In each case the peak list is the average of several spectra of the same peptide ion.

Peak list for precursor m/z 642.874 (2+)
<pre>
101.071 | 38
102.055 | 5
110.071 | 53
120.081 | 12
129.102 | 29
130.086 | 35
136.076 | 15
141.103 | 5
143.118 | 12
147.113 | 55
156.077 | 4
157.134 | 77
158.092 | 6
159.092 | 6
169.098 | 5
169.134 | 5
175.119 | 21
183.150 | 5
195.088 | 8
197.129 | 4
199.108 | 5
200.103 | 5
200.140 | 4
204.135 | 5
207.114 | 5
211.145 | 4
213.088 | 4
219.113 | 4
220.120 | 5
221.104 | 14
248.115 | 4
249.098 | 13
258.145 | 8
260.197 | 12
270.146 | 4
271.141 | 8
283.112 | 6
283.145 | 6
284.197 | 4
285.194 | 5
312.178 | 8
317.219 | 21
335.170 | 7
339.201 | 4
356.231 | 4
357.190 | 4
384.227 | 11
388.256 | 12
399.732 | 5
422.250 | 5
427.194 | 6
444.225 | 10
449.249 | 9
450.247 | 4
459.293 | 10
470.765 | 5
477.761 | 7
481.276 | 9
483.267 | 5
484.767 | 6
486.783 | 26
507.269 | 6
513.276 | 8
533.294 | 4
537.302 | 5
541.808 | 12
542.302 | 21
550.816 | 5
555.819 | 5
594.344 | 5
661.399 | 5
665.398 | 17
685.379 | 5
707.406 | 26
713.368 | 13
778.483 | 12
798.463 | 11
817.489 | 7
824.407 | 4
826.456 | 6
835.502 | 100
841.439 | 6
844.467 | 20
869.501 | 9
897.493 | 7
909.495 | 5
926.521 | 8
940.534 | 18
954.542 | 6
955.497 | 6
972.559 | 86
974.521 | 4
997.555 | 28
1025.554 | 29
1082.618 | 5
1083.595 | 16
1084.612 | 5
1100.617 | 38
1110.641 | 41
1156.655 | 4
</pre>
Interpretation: AIQHGLAIAAGIK + a sodium ion in place of a proton (+21.982 Da) (site open)
Match probability: 99%
Other contenders: -
Protein: Cytosol aminopeptidase (pepA, P68767) | Organism: Escherichia coli
Annotated peaks:
y1 169.098
y3 339.201
y5 481.276
y7 665.398
y8 778.483
y9 835.502
y10 972.559
y10++ 486.783
y11 1100.617
y11++ 550.816
b4 450.247
b5 507.269
y11-NH3 1083.595
y11-NH3++ 542.302
a2 157.134
a3 285.194
a4 422.250
internal AAG 200.103
immonium Q 101.071
immonium H 110.071
y11-NH3 M+1 1084.612

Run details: The sample derives from Escherichia coli. Fragmentation type: HCD.